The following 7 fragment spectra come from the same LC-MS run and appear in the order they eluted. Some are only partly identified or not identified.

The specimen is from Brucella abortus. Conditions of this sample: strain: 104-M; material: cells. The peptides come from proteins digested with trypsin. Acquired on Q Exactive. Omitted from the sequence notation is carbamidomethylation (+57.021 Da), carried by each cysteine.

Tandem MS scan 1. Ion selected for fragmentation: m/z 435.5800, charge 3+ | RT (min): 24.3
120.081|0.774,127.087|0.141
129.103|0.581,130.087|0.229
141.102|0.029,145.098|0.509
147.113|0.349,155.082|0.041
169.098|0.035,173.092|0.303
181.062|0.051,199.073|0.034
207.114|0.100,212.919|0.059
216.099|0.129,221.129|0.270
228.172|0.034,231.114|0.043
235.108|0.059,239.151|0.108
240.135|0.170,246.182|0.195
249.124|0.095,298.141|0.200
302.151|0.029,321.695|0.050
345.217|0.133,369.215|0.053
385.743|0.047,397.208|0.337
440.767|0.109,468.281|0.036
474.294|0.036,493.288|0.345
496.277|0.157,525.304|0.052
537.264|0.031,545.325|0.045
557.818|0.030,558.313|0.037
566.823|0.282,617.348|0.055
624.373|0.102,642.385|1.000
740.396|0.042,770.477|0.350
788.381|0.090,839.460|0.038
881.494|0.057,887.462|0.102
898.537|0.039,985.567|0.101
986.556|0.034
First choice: ATFSQKPAEVVK
Assignment confidence: 99%
Theoretical neutral mass: 1303.7136 Da | Intensity explained: 85% | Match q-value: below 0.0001 | Residues the ladder does not order: E9-V10
What each peak is:
y1: 147.113
y2: 246.182
y4: 474.294
y5: 545.325
y6: 642.385
y6++: 321.695
y7: 770.477
y7++: 385.743
y8: 898.537
y9: 985.567
y9++: 493.288
y10++: 566.823
y11++: 617.348
b2: 173.092
y1-H2O: 129.103
y1-NH3: 130.087
y2-H2O: 228.172
y6-H2O: 624.373
y8-H2O++: 440.767
y10-H2O++: 557.818
y10-NH3++: 558.313
b2-H2O: 155.082
b3-H2O: 302.151
a2: 145.098
internal PA-CO: 141.102
internal PA: 169.098
internal FS-CO: 207.114
internal SQ: 216.099
internal TF-CO: 221.129
internal TF-H2O: 231.114
internal FS: 235.108
internal TF: 249.124
internal PAE: 298.141
internal PAEV: 397.208
internal PAEVV: 496.277
imm. F: 120.081

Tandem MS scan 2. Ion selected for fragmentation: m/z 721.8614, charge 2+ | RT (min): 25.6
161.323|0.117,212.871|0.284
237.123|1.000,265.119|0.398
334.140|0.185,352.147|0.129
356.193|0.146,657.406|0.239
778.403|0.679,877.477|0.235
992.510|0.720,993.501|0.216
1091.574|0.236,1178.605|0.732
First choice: TYSVDVTTTGDRK
Assignment confidence: 90%
Theoretical neutral mass: 1441.7049 Da | Intensity explained: 81% | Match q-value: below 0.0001 | Residues the ladder does not order: T1-Y2, T7-K13
What each peak is:
y7: 778.403
y8: 877.477
y9: 992.510
y10: 1091.574
y11: 1178.605
b2: 265.119
b3: 352.147
b3-H2O: 334.140
a2: 237.123

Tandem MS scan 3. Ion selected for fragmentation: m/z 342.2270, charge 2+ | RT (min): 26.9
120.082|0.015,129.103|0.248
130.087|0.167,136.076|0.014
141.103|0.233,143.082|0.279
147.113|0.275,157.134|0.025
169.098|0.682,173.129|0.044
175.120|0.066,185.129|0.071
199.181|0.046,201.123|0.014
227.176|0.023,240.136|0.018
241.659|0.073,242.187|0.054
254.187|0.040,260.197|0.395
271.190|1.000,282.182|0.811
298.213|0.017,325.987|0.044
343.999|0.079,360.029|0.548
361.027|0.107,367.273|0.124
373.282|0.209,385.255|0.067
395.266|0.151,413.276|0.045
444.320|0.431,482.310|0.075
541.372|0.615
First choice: AAPAILK
Assignment confidence: 99%
Theoretical neutral mass: 682.4378 Da | Intensity explained: 81% | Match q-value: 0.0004 | Residues the ladder does not order: none
What each peak is:
y1: 147.113
y2: 260.197
y3: 373.282
y4: 444.320
y5: 541.372
y5++: 271.190
b2: 143.082
b3: 240.136
y1-H2O: 129.103
y1-NH3: 130.087
y2-H2O: 242.187
internal AP-CO: 141.103
internal AI-CO: 157.134
internal AP: 169.098
internal AI: 185.129
internal IL-CO: 199.181
internal IL: 227.176
internal PAI: 282.182
internal AIL: 298.213
internal PAIL: 395.266

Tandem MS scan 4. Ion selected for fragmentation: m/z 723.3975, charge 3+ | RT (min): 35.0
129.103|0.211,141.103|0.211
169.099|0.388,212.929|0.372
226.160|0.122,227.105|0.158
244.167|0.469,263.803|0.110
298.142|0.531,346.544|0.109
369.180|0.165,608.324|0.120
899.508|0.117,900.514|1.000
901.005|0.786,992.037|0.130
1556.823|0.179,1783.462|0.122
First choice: APEAPLAEEAAAPRPEPVKPK
Assignment confidence: 60%
What each peak is:
y2: 244.167
y17++: 900.514
b2: 169.099
b3: 298.142
b4: 369.180
y1-H2O: 129.103
y19-NH3++: 992.037
a2: 141.103
internal PE: 227.105

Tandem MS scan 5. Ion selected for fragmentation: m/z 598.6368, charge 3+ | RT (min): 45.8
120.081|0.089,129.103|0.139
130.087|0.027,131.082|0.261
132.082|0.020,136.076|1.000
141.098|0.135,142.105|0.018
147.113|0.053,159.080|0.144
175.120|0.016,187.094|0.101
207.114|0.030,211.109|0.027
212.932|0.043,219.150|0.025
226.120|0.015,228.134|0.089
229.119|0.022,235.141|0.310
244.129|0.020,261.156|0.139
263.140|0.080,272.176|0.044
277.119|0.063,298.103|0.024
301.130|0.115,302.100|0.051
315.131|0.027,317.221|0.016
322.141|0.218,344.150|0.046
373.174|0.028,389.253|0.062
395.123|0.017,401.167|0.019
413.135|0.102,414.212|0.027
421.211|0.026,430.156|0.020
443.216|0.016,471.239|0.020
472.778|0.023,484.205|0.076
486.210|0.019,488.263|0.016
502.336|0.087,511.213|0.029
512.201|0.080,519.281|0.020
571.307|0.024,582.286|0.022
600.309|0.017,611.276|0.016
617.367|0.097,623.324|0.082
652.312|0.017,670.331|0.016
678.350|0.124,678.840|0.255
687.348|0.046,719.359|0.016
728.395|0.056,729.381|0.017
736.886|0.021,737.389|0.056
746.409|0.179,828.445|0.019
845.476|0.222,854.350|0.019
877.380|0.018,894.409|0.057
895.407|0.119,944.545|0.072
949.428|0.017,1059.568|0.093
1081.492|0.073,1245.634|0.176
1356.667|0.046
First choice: SAYVQGEDVVEDLKNK
Assignment confidence: 99%
Theoretical neutral mass: 1792.8843 Da | Intensity explained: 65% | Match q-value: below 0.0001 | Residues the ladder does not order: S1-Y3, G6-E7
What each peak is:
y1: 147.113
y2: 261.156
y2++: 131.082
y3: 389.253
y4: 502.336
y5: 617.367
y6: 746.409
y7: 845.476
y8: 944.545
y8++: 472.778
y9: 1059.568
y11: 1245.634
y11++: 623.324
y12++: 687.348
y13++: 736.886
b3: 322.141
b4: 421.211
b9: 949.428
y1-H2O: 129.103
y1-NH3: 130.087
y2-NH3: 244.129
y6-H2O: 728.395
y6-NH3: 729.381
y7-NH3: 828.445
y12-NH3: 1356.667
y12-H2O++: 678.350
y12-NH3++: 678.840
internal VE-H2O: 211.109
internal VQ: 228.134
internal VE: 229.119
internal YV: 263.140
internal GED: 302.100
internal QGE: 315.131
internal EDV: 344.150
internal GEDV: 401.167
internal QGED: 430.156
internal EDVV: 443.216
imm. Y: 136.076

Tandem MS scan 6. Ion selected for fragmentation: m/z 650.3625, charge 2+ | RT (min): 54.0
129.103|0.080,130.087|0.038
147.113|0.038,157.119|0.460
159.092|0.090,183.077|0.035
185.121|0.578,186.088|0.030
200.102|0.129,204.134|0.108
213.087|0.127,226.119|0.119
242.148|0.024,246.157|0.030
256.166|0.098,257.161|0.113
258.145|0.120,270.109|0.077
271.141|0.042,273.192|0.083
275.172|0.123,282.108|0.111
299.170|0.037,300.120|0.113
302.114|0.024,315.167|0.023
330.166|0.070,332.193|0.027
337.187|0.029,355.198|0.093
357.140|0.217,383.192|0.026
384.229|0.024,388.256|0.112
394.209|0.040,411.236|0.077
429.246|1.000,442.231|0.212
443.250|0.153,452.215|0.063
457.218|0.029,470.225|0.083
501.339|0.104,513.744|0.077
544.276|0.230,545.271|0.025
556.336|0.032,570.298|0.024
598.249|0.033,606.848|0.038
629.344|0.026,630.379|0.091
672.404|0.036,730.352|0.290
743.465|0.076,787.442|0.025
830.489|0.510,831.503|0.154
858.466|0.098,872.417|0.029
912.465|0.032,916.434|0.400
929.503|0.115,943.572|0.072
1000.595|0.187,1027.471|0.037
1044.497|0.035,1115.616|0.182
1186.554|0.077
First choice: SPDGISIELIQK
Assignment confidence: 99%
Theoretical neutral mass: 1298.7082 Da | Intensity explained: 37% | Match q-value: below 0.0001 | Residues the ladder does not order: none
What each peak is:
y1: 147.113
y2: 275.172
y3: 388.256
y4: 501.339
y5: 630.379
y6: 743.465
y7: 830.489
y8: 943.572
y9: 1000.595
y10: 1115.616
y11++: 606.848
b3: 300.120
b4: 357.140
b5: 470.225
b9: 912.465
y1-H2O: 129.103
y1-NH3: 130.087
y2-H2O: 257.161
y2-NH3: 258.145
b3-H2O: 282.108
b5-H2O: 452.215
a5: 442.231
internal PDG: 270.109
internal SIE: 330.166
internal PDGI: 383.192
internal ISIE: 443.250
Probable second peptide in the scan: IAAQWWDPQGK/2 at m/z 650.33, with y2 204.134, b3 256.166, y3 332.193, y4 429.246, y5 544.276, y6 730.352, y7 916.434

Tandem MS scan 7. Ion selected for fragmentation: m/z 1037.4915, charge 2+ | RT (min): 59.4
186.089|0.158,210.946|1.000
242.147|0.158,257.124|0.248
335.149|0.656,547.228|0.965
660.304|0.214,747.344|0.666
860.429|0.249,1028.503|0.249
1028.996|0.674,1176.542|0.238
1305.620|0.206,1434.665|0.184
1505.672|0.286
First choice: ANAIEAAEQCGVLSLPDCR
Assignment confidence: 90%
Theoretical neutral mass: 2072.9619 Da | Intensity explained: 52% | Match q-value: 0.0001 | Residues the ladder does not order: A1-N2, I4-Q9, C10-V12, S14-L15, P16-D17, C18-R19
What each peak is:
y2: 335.149
y4: 547.228
y6: 747.344
y7: 860.429
y10: 1176.542
b2: 186.089
b3: 257.124